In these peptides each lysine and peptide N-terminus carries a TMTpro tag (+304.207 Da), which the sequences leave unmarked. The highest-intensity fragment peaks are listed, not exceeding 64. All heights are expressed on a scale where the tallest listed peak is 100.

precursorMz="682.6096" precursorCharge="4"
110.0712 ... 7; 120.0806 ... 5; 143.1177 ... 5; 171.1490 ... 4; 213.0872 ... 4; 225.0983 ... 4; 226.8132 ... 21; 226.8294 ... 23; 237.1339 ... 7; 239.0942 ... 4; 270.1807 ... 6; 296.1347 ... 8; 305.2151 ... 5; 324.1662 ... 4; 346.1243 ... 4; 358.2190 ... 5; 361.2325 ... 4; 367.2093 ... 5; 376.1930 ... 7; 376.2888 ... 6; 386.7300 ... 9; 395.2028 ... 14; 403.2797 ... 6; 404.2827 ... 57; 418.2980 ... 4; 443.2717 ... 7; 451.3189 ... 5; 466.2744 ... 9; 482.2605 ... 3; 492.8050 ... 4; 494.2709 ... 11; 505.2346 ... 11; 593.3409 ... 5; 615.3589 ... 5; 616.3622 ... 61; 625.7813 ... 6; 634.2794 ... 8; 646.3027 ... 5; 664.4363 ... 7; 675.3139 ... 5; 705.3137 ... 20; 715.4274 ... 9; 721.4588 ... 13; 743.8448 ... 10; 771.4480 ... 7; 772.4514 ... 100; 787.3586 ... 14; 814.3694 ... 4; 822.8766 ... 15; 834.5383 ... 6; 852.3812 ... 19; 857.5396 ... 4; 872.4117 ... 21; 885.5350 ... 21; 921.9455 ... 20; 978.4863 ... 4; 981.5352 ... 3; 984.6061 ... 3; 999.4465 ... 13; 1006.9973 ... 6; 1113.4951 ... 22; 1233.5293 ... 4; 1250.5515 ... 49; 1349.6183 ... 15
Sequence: VPDVGIVVASHVHNFFAEESNR [very strong, 99%]
Modifications: only the fixed ones; Calculated mass: 2726.4101 Da; Precursor mass error: -0.3 ppm; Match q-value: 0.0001; Residues whose order the peaks leave open: P2-D3, S20-R22
Assigned peaks:
m/z 110.07: H immonium
m/z 120.08: F immonium
m/z 213.09: int PD
m/z 225.10: int SH
m/z 237.13: int HV
m/z 270.18: int VGI
m/z 296.13: int ASH
m/z 305.22: intact tag
m/z 324.17: int SHV
m/z 346.12: int EES
m/z 376.19: y_3
m/z 376.29: a_1
m/z 395.20: int VASH
m/z 404.28: b_1
m/z 482.26: int PDVGI
m/z 505.23: y_4
m/z 616.36: b_3
m/z 625.78: y_10^2
m/z 634.28: y_5
m/z 675.31: y_11^2
m/z 705.31: y_6
m/z 715.43: b_4
m/z 743.84: y_12^2
m/z 772.45: b_5
m/z 787.36: y_13^2
m/z 814.37: y_14-NH3^2
m/z 822.88: y_14^2
m/z 852.38: y_7
m/z 857.54: a_6
m/z 872.41: y_15^2
m/z 885.54: b_6
m/z 921.95: y_16^2
m/z 978.49: y_17^2
m/z 984.61: b_7
m/z 999.45: y_8
m/z 1007.00: y_18^2
m/z 1113.50: y_9
m/z 1233.53: y_10-NH3
m/z 1250.55: y_10
m/z 1349.62: y_11

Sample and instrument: Digestion: trypsin. The mass spectrometer was Orbitrap Fusion Lumos.